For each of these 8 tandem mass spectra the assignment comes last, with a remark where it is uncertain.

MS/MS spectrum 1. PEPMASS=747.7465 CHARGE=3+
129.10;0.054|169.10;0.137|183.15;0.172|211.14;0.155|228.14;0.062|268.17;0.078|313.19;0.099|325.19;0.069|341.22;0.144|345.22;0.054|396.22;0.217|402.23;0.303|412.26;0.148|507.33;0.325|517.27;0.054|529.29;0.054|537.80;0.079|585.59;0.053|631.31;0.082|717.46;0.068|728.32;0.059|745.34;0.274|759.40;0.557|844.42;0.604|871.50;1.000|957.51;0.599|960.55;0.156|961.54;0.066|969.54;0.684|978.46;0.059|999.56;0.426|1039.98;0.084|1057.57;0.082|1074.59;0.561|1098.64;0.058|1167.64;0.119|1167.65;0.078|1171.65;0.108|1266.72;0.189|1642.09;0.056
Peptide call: KPAPIPLNENPLLVNNN(deam)GPTK
Probability correct: 98%
Alternative assignments: none
Modified residues: deamidation on N17
Chemical formula: C100H165N27O31
Matched intensity: 54%
Backbone bonds with an ion: 12 of 20
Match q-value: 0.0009
Fragment assignments:
129.10;0.054 (y1-H2O)|169.10;0.137 (internal-PA)|183.15;0.172 (internal-PI-CO)|211.14;0.155 (internal-PI)|228.14;0.062 (internal-LN)|268.17;0.078 (?)|313.19;0.099 (?)|325.19;0.069 (internal-PLN)|341.22;0.144 (?)|345.22;0.054 (y3)|396.22;0.217 (?)|402.23;0.303 (y4)|412.26;0.148 (?)|507.33;0.325 (b5)|517.27;0.054 (y5)|529.29;0.054 (b10-NH3 2+)|537.80;0.079 (b10 2+)|585.59;0.053 (?)|631.31;0.082 (y6)|717.46;0.068 (b7)|728.32;0.059 (y7-NH3)|745.34;0.274 (y7)|759.40;0.557 (?)|844.42;0.604 (y8)|871.50;1.000 (?)|957.51;0.599 (y9)|960.55;0.156 (b9)|961.54;0.066 (?)|969.54;0.684 (?)|978.46;0.059 (?)|999.56;0.426 (?)|1039.98;0.084 (?)|1057.57;0.082 (b10-NH3)|1074.59;0.561 (b10)|1098.64;0.058 (?)|1167.64;0.119 (y11)|1167.65;0.078 (?)|1171.65;0.108 (b11)|1266.72;0.189 (b12-H2O)|1642.09;0.056 (?)

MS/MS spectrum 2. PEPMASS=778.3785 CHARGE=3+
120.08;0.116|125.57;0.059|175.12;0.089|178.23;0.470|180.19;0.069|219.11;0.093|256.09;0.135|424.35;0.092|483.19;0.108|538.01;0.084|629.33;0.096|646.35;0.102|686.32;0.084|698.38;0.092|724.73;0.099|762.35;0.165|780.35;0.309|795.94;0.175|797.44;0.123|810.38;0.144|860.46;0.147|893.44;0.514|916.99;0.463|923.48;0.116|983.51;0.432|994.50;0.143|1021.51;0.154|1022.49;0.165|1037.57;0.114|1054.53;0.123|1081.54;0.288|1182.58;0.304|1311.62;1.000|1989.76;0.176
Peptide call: ETDHPSIIQPC(cam)AGEVSHIWR isolated at M+1
Probability correct: 90%
Alternative assignments: none
Modified residues: carbamidomethylation on C11
Chemical formula: C101H154N30O32S
Matched intensity: 45%
Backbone bonds with an ion: 9 of 19
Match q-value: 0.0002
Fragment assignments:
120.08;0.116 (?)|125.57;0.059 (?)|175.12;0.089 (y1)|178.23;0.470 (?)|180.19;0.069 (?)|219.11;0.093 (?)|256.09;0.135 (?)|424.35;0.092 (?)|483.19;0.108 (b4)|538.01;0.084 (?)|629.33;0.096 (?)|646.35;0.102 (?)|686.32;0.084 (?)|698.38;0.092 (y5)|724.73;0.099 (?)|762.35;0.165 (b7-H2O)|780.35;0.309 (b7)|795.94;0.175 (?)|797.44;0.123 (y6)|810.38;0.144 (?)|860.46;0.147 (?)|893.44;0.514 (b8)|916.99;0.463 (?)|923.48;0.116 (?)|983.51;0.432 (y8)|994.50;0.143 (?)|1021.51;0.154 (b9)|1022.49;0.165 (?)|1037.57;0.114 (?)|1054.53;0.123 (y9)|1081.54;0.288 (?)|1182.58;0.304 (?)|1311.62;1.000 (y11)|1989.76;0.176 (?)

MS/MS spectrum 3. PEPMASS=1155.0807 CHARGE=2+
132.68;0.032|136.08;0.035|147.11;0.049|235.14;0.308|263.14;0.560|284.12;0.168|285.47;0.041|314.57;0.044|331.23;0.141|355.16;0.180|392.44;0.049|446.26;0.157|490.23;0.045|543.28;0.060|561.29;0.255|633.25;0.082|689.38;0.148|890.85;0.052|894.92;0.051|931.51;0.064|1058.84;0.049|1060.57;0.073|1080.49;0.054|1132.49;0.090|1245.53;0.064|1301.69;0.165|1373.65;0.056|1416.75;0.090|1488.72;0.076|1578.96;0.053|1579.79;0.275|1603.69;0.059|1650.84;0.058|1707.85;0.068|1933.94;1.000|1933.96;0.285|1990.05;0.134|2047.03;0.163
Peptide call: VYLPEGAYDLQEEIKN(deam)DAIK
Probability correct: 99%
Alternative assignments: none
Modified residues: deamidation on N16
Chemical formula: C104H161N23O36
Matched intensity: 77%
Backbone bonds with an ion: 14 of 19
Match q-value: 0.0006
Fragment assignments:
132.68;0.032 (?)|136.08;0.035 (imm(Y))|147.11;0.049 (y1)|235.14;0.308 (a2)|263.14;0.560 (b2)|284.12;0.168 (internal-PEG)|285.47;0.041 (?)|314.57;0.044 (?)|331.23;0.141 (y3)|355.16;0.180 (internal-PEGA)|392.44;0.049 (?)|446.26;0.157 (y4)|490.23;0.045 (?)|543.28;0.060 (y5-H2O)|561.29;0.255 (y5)|633.25;0.082 (internal-PEGAYD)|689.38;0.148 (y6)|890.85;0.052 (?)|894.92;0.051 (?)|931.51;0.064 (y8)|1058.84;0.049 (?)|1060.57;0.073 (y9)|1080.49;0.054 (?)|1132.49;0.090 (?)|1245.53;0.064 (?)|1301.69;0.165 (y11)|1373.65;0.056 (?)|1416.75;0.090 (y12)|1488.72;0.076 (?)|1578.96;0.053 (?)|1579.79;0.275 (y13)|1603.69;0.059 (?)|1650.84;0.058 (y14)|1707.85;0.068 (y15)|1933.94;1.000 (y17)|1933.96;0.285 (?)|1990.05;0.134 (?)|2047.03;0.163 (y18)

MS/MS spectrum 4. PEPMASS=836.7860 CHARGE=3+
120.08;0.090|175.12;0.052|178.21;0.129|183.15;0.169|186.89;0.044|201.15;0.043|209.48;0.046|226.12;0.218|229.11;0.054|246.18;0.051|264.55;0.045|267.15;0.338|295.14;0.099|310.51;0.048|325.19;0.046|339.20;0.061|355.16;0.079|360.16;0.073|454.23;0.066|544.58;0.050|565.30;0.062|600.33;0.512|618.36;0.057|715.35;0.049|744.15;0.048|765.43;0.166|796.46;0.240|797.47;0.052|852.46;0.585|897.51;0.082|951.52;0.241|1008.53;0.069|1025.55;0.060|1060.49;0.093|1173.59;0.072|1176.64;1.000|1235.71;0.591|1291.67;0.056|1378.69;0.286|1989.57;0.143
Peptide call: VMEVKTEDQLVPIQTPVPQEVK isolated at M+1
Probability correct: 90%
Alternative assignments: none
Modified residues: none
Chemical formula: C111H187N27O36S
Matched intensity: 32%
Backbone bonds with an ion: 8 of 21
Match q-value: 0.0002
Fragment assignments:
120.08;0.090 (?)|175.12;0.052 (?)|178.21;0.129 (?)|183.15;0.169 (?)|186.89;0.044 (?)|201.15;0.043 (?)|209.48;0.046 (?)|226.12;0.218 (?)|229.11;0.054 (?)|246.18;0.051 (?)|264.55;0.045 (?)|267.15;0.338 (?)|295.14;0.099 (?)|310.51;0.048 (?)|325.19;0.046 (internal-VPQ)|339.20;0.061 (internal-PIQ)|355.16;0.079 (?)|360.16;0.073 (b3)|454.23;0.066 (internal-VPQE)|544.58;0.050 (?)|565.30;0.062 (?)|600.33;0.512 (y5)|618.36;0.057 (y11 2+)|715.35;0.049 (?)|744.15;0.048 (?)|765.43;0.166 (?)|796.46;0.240 (y7)|797.47;0.052 (?)|852.46;0.585 (?)|897.51;0.082 (y8)|951.52;0.241 (?)|1008.53;0.069 (y9-NH3)|1025.55;0.060 (y9)|1060.49;0.093 (b9)|1173.59;0.072 (b10)|1176.64;1.000 (?)|1235.71;0.591 (y11)|1291.67;0.056 (?)|1378.69;0.286 (?)|1989.57;0.143 (?)

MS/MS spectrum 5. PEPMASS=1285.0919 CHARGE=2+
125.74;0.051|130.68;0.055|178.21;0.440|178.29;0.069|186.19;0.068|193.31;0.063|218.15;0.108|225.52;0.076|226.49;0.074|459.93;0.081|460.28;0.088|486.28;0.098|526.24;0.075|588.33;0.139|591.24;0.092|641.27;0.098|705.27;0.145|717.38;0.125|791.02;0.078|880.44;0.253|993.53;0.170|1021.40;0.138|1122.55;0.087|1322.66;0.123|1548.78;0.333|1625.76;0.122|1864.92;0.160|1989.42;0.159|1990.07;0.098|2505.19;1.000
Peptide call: FM(ox)THGN(deam)GATSPESLELYEQELAK
Probability correct: 90%
Alternative assignments: none
Modified residues: oxidation on M2 and deamidation on N6
Chemical formula: C111H169N27O41S
Matched intensity: 37%
Backbone bonds with an ion: 9 of 22
Fragment assignments:
125.74;0.051 (?)|130.68;0.055 (?)|178.21;0.440 (?)|178.29;0.069 (?)|186.19;0.068 (?)|193.31;0.063 (?)|218.15;0.108 (y2)|225.52;0.076 (?)|226.49;0.074 (?)|459.93;0.081 (?)|460.28;0.088 (y4)|486.28;0.098 (?)|526.24;0.075 (?)|588.33;0.139 (y5)|591.24;0.092 (?)|641.27;0.098 (?)|705.27;0.145 (b6)|717.38;0.125 (y6)|791.02;0.078 (?)|880.44;0.253 (y7)|993.53;0.170 (y8)|1021.40;0.138 (b10)|1122.55;0.087 (y9)|1322.66;0.123 (?)|1548.78;0.333 (y13)|1625.76;0.122 (?)|1864.92;0.160 (y17)|1989.42;0.159 (?)|1990.07;0.098 (?)|2505.19;1.000 (?)

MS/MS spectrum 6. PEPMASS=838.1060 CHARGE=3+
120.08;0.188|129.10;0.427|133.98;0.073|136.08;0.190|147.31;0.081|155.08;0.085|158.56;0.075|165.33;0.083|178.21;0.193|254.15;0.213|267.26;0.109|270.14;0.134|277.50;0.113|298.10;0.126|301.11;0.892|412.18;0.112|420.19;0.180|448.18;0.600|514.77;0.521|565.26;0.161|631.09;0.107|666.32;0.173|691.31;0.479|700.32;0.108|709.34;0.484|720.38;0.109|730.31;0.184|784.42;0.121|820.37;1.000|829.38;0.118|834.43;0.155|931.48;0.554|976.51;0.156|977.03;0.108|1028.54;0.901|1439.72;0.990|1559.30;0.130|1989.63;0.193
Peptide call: DANFIVTAIKPAQN(deam)PPAAAASTNTK
Probability correct: 80%
Alternative assignments: DANFIVTAIKPAQ(deam)NPPAAAASTNTK [10%]
Fragment assignments for the leading candidate:
120.08;0.188 (imm(F))|129.10;0.427 (y1-H2O)|133.98;0.073 (?)|136.08;0.190 (?)|147.31;0.081 (?)|155.08;0.085 (?)|158.56;0.075 (?)|165.33;0.083 (?)|178.21;0.193 (?)|254.15;0.213 (?)|267.26;0.109 (?)|270.14;0.134 (?)|277.50;0.113 (?)|298.10;0.126 (?)|301.11;0.892 (b3)|412.18;0.112 (internal-PAQN(deam))|420.19;0.180 (a4)|448.18;0.600 (b4)|514.77;0.521 (y11 2+)|565.26;0.161 (?)|631.09;0.107 (?)|666.32;0.173 (?)|691.31;0.479 (?)|700.32;0.108 (?)|709.34;0.484 (?)|720.38;0.109 (?)|730.31;0.184 (?)|784.42;0.121 (y16 2+)|820.37;1.000 (?)|829.38;0.118 (?)|834.43;0.155 (y9)|931.48;0.554 (y10)|976.51;0.156 (y20 2+)|977.03;0.108 (?)|1028.54;0.901 (y11)|1439.72;0.990 (y15)|1559.30;0.130 (?)|1989.63;0.193 (?)

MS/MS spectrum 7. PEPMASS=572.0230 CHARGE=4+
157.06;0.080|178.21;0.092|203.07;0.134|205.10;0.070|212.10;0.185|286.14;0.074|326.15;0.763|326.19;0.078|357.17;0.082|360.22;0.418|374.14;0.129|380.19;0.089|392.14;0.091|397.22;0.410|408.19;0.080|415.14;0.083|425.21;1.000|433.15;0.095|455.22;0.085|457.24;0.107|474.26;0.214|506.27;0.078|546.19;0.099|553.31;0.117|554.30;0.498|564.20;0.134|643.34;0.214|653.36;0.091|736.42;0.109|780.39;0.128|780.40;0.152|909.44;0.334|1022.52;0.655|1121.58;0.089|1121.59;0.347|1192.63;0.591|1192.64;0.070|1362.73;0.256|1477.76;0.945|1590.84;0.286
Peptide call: SDETMMLN(deam)GLAVIEHHMSLR
Probability correct: 98%
Alternative assignments: none
Modified residues: deamidation on N8
Chemical formula: C95H157N27O32S3
Matched intensity: 50%
Backbone bonds with an ion: 14 of 19
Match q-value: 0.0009
Fragment assignments:
157.06;0.080 (?)|178.21;0.092 (?)|203.07;0.134 (b2)|205.10;0.070 (?)|212.10;0.185 (?)|286.14;0.074 (internal-LN(deam)G)|326.15;0.763 (?)|326.19;0.078 (?)|357.17;0.082 (internal-N(deam)GLA)|360.22;0.418 (?)|374.14;0.129 (?)|380.19;0.089 (internal-IEH)|392.14;0.091 (?)|397.22;0.410 (?)|408.19;0.080 (?)|415.14;0.083 (b4-H2O)|425.21;1.000 (?)|433.15;0.095 (b4)|455.22;0.085 (y7 2+)|457.24;0.107 (?)|474.26;0.214 (?)|506.27;0.078 (y4)|546.19;0.099 (b5-H2O)|553.31;0.117 (?)|554.30;0.498 (?)|564.20;0.134 (b5)|643.34;0.214 (y5)|653.36;0.091 (y11 2+)|736.42;0.109 (?)|780.39;0.128 (y6)|780.40;0.152 (?)|909.44;0.334 (y7)|1022.52;0.655 (y8)|1121.58;0.089 (?)|1121.59;0.347 (y9)|1192.63;0.591 (y10)|1192.64;0.070 (?)|1362.73;0.256 (y12)|1477.76;0.945 (y13)|1590.84;0.286 (y14)

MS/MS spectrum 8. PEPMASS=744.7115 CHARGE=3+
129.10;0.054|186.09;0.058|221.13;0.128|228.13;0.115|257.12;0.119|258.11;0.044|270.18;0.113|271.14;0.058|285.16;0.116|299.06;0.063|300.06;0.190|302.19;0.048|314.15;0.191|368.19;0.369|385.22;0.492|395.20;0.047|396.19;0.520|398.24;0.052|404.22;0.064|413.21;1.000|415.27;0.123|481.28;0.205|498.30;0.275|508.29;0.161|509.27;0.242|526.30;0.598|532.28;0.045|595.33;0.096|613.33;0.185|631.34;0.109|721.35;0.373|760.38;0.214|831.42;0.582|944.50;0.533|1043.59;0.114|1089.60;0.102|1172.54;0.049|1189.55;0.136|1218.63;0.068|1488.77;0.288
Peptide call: TFKTENPAN(deam)GQVIAEVQEAGK
Probability correct: 85%
Alternative assignments: something unlisted [15%]
Modified residues: deamidation on N9
Chemical formula: C96H154N26O35
Matched intensity: 34%
Backbone bonds with an ion: 8 of 20
Fragment assignments:
129.10;0.054 (y1-H2O)|186.09;0.058 (?)|221.13;0.128 (a2)|228.13;0.115 (?)|257.12;0.119 (?)|258.11;0.044 (internal-EAG)|270.18;0.113 (?)|271.14;0.058 (?)|285.16;0.116 (internal-GQV)|299.06;0.063 (?)|300.06;0.190 (?)|302.19;0.048 (?)|314.15;0.191 (?)|368.19;0.369 (?)|385.22;0.492 (?)|395.20;0.047 (?)|396.19;0.520 (?)|398.24;0.052 (internal-GQVI)|404.22;0.064 (y4)|413.21;1.000 (?)|415.27;0.123 (?)|481.28;0.205 (?)|498.30;0.275 (?)|508.29;0.161 (?)|509.27;0.242 (?)|526.30;0.598 (?)|532.28;0.045 (y5)|595.33;0.096 (?)|613.33;0.185 (y6-H2O)|631.34;0.109 (y6)|721.35;0.373 (b6)|760.38;0.214 (y7)|831.42;0.582 (y8)|944.50;0.533 (y9)|1043.59;0.114 (y10)|1089.60;0.102 (?)|1172.54;0.049 (b11-NH3)|1189.55;0.136 (b11)|1218.63;0.068 (?)|1488.77;0.288 (?)

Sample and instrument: Organisms in this study: Spodoptera frugiperda and Trichoplusia ni. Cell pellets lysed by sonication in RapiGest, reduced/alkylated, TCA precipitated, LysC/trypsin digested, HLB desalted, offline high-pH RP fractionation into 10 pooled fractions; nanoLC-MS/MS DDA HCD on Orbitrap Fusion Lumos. Digestion: trypsin. Fragment m/z values are singly charged equivalents where a charge could be assigned, and as recorded otherwise.